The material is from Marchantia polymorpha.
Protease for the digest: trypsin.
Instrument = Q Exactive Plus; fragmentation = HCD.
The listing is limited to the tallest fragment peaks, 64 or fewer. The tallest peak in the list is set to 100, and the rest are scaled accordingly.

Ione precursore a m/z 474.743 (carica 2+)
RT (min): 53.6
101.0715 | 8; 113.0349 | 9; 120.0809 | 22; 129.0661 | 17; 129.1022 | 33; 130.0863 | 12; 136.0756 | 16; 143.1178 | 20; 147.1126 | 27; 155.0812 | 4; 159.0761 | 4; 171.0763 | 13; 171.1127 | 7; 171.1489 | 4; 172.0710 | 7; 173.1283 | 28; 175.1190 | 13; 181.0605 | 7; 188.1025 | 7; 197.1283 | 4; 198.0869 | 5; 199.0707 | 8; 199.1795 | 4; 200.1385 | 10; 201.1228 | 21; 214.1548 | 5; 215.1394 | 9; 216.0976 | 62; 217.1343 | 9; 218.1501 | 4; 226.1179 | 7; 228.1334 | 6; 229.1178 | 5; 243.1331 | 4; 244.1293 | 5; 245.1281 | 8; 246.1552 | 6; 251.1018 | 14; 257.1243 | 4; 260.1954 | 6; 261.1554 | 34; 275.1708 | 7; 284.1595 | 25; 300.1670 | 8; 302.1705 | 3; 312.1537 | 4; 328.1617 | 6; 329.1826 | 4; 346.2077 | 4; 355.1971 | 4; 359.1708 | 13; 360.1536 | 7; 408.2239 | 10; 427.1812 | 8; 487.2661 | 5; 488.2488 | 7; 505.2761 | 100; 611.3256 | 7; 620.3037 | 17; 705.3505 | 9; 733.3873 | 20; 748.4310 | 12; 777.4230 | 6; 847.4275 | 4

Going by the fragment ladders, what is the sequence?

The precursor ion at m/z 474.743 carries charge 2+, so its neutral mass is 947.471 Da.

y series, read from the C-terminus, beginning at water plus a proton (19.018):
y1 147.1126: +128.0948 = K
y2 261.1554: +114.0428 = N
y3 408.2239: +147.0685 = F
y4 505.2761: +97.0522 = P
y5 620.3037: +115.0276 = D
y6 733.3873: +113.0836 = L/I
y7 847.4275: +114.0402 = N
Mass difference, last y ion to MH+: 101.05 = T

Take a proton (1.007) as the start and read the b series from the N-terminus:
b2 216.0976: +215.0903 = a gap that may be N + T, or Q + S (this step gives no order)
b3 329.1826: +113.0850 = L/I

The peptide assignment is TNLDPFNK, for which the calculated mass is 947.471 Da. Caveat: nothing in these steps tells L from I.

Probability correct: 99%
Assigned peaks: 120.08 = immonium F, 129.10 = y1-H2O, 130.09 = y1-NH3, 147.11 = y1, 188.10 = a2, 198.09 = b2-H2O, 199.07 = b2-NH3, 200.14 = int NL-CO, 201.12 = int LD-CO, 216.10 = b2, 217.13 = int PF-CO, 228.13 = int NL, 229.12 = int LD, 244.13 = y2-NH3, 245.13 = int PF, 261.16 = y2, 312.15 = b3-NH3, 329.18 = b3, 359.17 = int PFN, 360.15 = int DPF, 408.22 = y3, 427.18 = b4-NH3, 487.27 = y4-H2O, 488.25 = y4-NH3, 505.28 = y4, 620.30 = y5, 733.39 = y6, 847.43 = y7